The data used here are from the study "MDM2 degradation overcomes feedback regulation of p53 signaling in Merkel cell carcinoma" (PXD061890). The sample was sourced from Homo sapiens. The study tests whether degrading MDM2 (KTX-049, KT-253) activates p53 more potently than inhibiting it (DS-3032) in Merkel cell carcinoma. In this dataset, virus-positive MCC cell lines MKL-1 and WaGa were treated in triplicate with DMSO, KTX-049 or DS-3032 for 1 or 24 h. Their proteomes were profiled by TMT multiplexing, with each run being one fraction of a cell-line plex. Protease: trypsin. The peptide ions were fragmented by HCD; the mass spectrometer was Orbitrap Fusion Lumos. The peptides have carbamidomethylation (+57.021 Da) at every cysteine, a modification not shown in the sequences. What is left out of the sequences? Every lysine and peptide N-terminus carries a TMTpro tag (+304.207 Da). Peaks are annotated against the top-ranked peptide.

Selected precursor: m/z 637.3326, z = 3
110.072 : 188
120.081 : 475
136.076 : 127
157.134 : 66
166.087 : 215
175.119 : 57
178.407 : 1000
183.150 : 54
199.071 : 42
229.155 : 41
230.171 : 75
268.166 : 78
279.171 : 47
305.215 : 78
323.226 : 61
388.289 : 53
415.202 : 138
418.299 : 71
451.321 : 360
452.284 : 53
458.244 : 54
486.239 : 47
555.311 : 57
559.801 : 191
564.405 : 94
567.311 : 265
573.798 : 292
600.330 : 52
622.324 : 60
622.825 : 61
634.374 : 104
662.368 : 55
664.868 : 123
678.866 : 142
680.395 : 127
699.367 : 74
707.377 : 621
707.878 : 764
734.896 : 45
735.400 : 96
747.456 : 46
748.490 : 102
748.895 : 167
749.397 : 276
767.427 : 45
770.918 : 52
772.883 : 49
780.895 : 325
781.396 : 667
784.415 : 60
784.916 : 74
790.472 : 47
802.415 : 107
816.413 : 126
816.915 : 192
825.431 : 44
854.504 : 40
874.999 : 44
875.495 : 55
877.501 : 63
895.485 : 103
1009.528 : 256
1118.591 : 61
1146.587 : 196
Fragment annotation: y(1) +F (166.087), y(2) +I (279.171), b(1) +F (452.284), b(2) +D (567.311), b(3) +L (680.395), b(4) +S (767.427), b(5) +Q (895.485), b(6) +N (1009.528), b(7) +H (1146.587), b(7)++ (573.798), b(8)++ +P (622.324), b(9)++ +L (678.866), b(10)++ +G (707.377), b(11)++ +M[Oxidation] (780.895), b(12)++ +A (816.413), a(7) (1118.591), internal PLG (268.166), internal PLGM[Oxidation] (415.202), internal PLGM[Oxidation]A (486.239), immonium H (110.072), immonium F (120.081), whole tag (305.215), b(8)++ isotope (622.825), b(10)++ isotope (707.878), b(12)++ isotope (816.915)
Interpretation: FDLSQNHPLGM[Oxidation]AIF (secure, 99%)
Modifications: oxidation on M11 | Precursor error: +1.6 ppm | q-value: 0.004 | Protein: Fatty acid synthase (FASN, P49327) | Protein positions: 1772-1785 | Species: Homo sapiens | Specificity: one end was not made by the enzyme